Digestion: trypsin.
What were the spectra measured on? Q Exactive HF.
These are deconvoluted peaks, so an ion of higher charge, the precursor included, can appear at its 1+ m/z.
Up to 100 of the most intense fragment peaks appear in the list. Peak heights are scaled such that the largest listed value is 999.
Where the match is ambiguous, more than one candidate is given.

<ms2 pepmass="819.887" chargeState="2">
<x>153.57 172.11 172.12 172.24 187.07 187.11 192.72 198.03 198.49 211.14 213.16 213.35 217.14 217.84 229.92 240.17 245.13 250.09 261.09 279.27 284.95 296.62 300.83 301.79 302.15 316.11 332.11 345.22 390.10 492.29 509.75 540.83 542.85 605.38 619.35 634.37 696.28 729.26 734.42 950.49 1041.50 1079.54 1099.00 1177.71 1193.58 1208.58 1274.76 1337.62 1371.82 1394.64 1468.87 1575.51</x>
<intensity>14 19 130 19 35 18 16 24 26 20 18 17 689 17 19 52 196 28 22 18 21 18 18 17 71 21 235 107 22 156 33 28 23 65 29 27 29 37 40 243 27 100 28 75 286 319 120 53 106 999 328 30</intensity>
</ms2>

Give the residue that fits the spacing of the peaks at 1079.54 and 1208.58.
It works out to 129.04, which fits glutamate (E) (residue mass 129.04).

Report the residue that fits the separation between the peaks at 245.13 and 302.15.
The spacing comes out at 57.02. That corresponds to glycine (G), residue mass 57.02.

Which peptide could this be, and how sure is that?
- MIGEEEESEIFGLR - 99%

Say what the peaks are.
187.07 [int GE]; 217.14 [a2]; 245.13 [b2]; 302.15 [b3]; 316.11 [int GEE]; 345.22 [y3]; 492.29 [y4]; 605.38 [y5]; 734.42 [y6]; 950.49 [y8]; 1079.54 [y9]; 1208.58 [y10]; 1337.62 [y11]; 1394.64 [y12]

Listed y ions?
y3, y4, y5, y6, y8, y9, y10, y11 and y12.

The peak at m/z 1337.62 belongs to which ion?
The signal at m/z 1337.62 corresponds to y11, namely the last 11 residues (EEEESEIFGLR), charge 1+.

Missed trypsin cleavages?
No site was missed.

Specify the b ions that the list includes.
b2 and b3.